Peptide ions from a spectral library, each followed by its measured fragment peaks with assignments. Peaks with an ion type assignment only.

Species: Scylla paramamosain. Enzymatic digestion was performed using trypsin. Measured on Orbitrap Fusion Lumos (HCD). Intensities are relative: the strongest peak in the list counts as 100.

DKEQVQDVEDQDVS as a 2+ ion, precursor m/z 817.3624
101.071  31 (immonium Q) | 102.055  20 (immonium E) | 187.108  100 (y2-H2O) | 205.118  17 (y2) | 226.119  37 (b2-H2O) | 244.129  40 (b2) | 326.135  26 (internal DVE-H2O) | 339.166  30 (internal EQV-H2O) |
343.161  56 (internal VQD) | 344.145  15 (internal DVE) | 355.161  58 (b3-H2O) | 357.177  15 (internal EQV) | 359.120  46 (internal DQD) | 373.172  35 (b3) | 483.219  12 (b4-H2O) | 484.203  27 (b4-NH3) |
488.160  12 (internal EDQD) | 501.230  39 (b4) | 572.303  22 (a5) | 583.266  11 (b5-NH3) | 600.297  34 (b5) | 728.356  17 (b6) | 826.360  13 (b7-NH3) | 843.384  33 (b7)
Confidence: very strong, 99%